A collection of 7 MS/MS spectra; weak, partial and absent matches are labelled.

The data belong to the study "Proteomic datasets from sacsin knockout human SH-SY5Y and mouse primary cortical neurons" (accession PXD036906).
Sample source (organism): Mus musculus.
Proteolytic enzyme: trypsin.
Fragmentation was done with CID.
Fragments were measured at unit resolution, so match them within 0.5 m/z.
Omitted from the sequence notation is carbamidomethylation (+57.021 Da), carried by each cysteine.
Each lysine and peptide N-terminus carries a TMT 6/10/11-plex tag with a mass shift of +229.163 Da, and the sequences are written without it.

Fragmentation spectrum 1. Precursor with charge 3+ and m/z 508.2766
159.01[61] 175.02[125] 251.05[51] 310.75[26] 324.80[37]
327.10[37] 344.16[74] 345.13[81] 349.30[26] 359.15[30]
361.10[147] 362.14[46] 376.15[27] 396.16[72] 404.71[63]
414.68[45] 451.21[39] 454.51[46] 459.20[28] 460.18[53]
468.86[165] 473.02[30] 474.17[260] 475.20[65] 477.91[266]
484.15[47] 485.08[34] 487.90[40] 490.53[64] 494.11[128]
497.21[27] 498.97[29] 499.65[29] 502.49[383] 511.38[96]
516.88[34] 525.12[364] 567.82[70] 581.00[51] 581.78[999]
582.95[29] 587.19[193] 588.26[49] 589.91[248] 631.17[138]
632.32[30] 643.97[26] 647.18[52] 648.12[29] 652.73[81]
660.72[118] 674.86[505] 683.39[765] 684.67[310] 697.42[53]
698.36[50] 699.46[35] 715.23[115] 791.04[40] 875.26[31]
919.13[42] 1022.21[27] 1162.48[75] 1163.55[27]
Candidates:
1. DRFCQLLWR [0.99]
Modified residues: only the fixed ones
Formula: C66[13C]4H108N19[15N]O16S
Bonds covered: 8 of 8
Fragment annotation:
y1	175.02
y2	361.10
y3	474.17
y4	587.19
y5	715.23
y6	875.26
y7++	511.38
y8++	589.91
b1	345.13
b2++	251.05
b4++	404.71
b5++	468.86
b6++	525.12
b7	1162.48
b7++	581.78
b8++	674.86
y2-NH3	344.16
b2-NH3	484.15
b3-NH3	631.17
p-H2O+++	502.49
immonium W	159.01
y2 iso1	362.14
y3 iso1	475.20
y4 iso1	588.26
b3-NH3 iso1	632.32
b7 iso1	1163.55

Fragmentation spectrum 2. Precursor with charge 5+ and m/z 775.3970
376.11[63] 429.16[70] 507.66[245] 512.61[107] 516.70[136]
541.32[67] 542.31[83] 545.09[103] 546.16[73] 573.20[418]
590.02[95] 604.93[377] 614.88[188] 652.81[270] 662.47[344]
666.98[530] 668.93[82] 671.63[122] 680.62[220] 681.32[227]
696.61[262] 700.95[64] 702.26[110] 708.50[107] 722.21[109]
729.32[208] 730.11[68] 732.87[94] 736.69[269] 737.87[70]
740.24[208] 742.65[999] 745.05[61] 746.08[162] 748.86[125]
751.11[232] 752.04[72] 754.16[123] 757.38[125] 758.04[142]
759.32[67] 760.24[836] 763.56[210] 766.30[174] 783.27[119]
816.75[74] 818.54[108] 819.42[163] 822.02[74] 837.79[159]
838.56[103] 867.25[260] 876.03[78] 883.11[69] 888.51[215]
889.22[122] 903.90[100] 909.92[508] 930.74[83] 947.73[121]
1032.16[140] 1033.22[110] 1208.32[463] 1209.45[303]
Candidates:
1. GSSEPDTEIQSGGGTEVYVLAKPSPPEVSGPADR via the M+1 peak [0.75]
Fragment annotation:
y12	1208.32
y12++	604.93
y17+++	671.63
y25+++	909.92
y26+++	947.73
y22+++ or y14++	819.42
y12 iso1	1209.45

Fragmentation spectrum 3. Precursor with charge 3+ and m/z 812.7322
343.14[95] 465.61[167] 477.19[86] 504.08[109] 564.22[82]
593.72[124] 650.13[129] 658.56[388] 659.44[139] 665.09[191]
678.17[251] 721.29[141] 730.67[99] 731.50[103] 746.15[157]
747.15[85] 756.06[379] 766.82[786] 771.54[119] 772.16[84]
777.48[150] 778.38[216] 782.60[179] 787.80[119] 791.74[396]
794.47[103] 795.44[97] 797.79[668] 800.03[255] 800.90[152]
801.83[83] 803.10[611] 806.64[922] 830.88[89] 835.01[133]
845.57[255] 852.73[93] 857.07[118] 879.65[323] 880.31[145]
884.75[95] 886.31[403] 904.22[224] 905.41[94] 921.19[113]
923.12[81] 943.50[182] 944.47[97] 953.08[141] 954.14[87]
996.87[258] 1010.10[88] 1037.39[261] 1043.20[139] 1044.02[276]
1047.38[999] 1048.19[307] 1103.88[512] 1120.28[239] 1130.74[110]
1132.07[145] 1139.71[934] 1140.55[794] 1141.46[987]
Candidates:
1. ITSFPESESYSYETSTK plus a sodium ion in place of a proton (+21.982 Da), site not determined [0.90]
Fragment annotation:
y2	477.19
y3	564.22
y4	665.09
y9++	658.56
y11++	766.82
y13++	879.65
y14++	953.08
y15++	996.87
y16++	1047.38
b1	343.14
b4	678.17
b6	904.22
b8	1120.28
b13++	886.31
p-H2O+++	806.64
b6 iso1	905.41

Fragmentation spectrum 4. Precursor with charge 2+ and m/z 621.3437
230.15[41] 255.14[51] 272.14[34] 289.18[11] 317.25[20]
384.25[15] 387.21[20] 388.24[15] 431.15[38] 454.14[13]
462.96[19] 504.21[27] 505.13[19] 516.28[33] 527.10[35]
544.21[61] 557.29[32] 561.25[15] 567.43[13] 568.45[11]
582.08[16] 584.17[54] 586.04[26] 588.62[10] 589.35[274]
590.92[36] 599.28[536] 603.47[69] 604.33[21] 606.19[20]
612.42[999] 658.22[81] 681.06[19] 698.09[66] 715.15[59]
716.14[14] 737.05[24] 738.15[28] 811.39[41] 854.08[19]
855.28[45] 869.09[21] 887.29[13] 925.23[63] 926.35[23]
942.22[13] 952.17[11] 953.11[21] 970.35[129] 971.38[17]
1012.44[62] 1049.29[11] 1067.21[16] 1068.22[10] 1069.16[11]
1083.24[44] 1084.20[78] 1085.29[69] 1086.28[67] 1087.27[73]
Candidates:
1. SNINGPGTPR [0.99]
Modified residues: only the fixed ones
Formula: C49[13C]4H89N16[15N]O17
Bonds covered: 6 of 9
Fragment annotation:
y2	272.14
y6	584.17
y8	811.39
y9	925.23
b1	317.25
b2	431.15
b3	544.21
b4	658.22
b5	715.15
b8	970.35
a3	516.28
p-H2O++	612.42
b5 iso1	716.14
y9 iso1	926.35
b8 iso1	971.38

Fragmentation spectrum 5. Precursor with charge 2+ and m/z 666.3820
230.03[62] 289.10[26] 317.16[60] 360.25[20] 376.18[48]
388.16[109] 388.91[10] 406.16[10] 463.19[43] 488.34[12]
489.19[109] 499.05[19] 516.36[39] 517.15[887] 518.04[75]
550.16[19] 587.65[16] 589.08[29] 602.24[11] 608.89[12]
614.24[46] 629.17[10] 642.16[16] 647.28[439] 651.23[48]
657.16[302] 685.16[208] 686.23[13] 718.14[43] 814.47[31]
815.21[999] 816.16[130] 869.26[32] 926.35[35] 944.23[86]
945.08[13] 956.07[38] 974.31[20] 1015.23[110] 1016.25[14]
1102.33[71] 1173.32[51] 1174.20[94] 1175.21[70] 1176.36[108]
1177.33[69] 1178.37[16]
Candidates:
1. SAEPAPSSK [0.99]
Modified residues: only the fixed ones
Formula: C52[13C]8H100N12[15N]2O19
Bonds covered: 7 of 8
Fragment annotation:
y1	376.18
y2	463.19
y4	647.28
y5	718.14
y6	815.21
y7	944.23
y8	1015.23
b1	317.16
b2	388.16
b3	517.15
b4	614.24
b5	685.16
b7	869.26
y7-H2O	926.35
a1	289.10
a2	360.25
a3	489.19
p-H2O++	657.16
b3 iso1	518.04
b5 iso1	686.23
y6 iso1	816.16
y7 iso1	945.08
y8 iso1	1016.25

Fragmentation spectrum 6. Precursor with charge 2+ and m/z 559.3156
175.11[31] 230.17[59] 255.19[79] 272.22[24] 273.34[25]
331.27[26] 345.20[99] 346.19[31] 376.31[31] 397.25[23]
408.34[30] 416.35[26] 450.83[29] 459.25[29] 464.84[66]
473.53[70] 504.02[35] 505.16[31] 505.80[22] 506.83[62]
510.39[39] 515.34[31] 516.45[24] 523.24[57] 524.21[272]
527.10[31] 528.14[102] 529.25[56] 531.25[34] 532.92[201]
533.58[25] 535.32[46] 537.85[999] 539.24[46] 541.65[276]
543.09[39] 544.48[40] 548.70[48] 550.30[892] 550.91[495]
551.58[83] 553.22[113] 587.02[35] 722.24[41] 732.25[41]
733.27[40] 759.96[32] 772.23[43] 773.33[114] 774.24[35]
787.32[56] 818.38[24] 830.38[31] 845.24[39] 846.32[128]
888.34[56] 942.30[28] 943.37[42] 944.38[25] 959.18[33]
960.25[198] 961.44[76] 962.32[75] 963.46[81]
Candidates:
1. DGQTTLPR via the M+1 peak [0.40]
2. GVESGQRR [0.15]
The evidence is split between these peptides.
Fragment annotation under the best match:
y1	175.11
y2	272.22
b1	345.20
b5	732.25
y2-NH3	255.19

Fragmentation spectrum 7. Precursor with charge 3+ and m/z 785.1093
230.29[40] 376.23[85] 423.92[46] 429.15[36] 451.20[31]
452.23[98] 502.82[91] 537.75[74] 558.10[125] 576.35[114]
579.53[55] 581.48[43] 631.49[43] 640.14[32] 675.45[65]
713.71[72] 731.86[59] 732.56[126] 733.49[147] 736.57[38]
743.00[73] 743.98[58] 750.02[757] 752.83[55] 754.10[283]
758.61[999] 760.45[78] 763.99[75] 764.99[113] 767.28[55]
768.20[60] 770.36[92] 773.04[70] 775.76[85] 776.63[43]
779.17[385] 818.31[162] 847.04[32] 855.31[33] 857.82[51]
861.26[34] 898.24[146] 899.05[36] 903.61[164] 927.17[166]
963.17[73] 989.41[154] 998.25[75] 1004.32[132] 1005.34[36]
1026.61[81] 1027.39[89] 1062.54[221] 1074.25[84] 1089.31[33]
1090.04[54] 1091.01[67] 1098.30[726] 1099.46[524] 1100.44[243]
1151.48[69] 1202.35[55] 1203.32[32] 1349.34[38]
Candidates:
1. AGAESD(-h2o)GQFQFTGIKK [0.45]
2. AGAES(-h2o)DGQFQFTGIKK [0.20]
Same sequence; the site is what is uncertain.
Fragment annotation under the best match:
y1	376.23
y2	733.49
y3++	423.92
y4	903.61
y4++	452.23
y5	1004.32
y5++	502.82
y6	1151.48
y6++	576.35
y12++	898.24
y13++	963.17
y15++	1027.39
b3	429.15
b4	558.10
b8	927.17
b9	1074.25
b9++	537.75
b10	1202.35
b11	1349.34
b11++	675.45
b13++	754.10
b15++ or y14-H2O++	989.41
p-H2O+++	779.17
y5 iso1	1005.34
b10 iso1	1203.32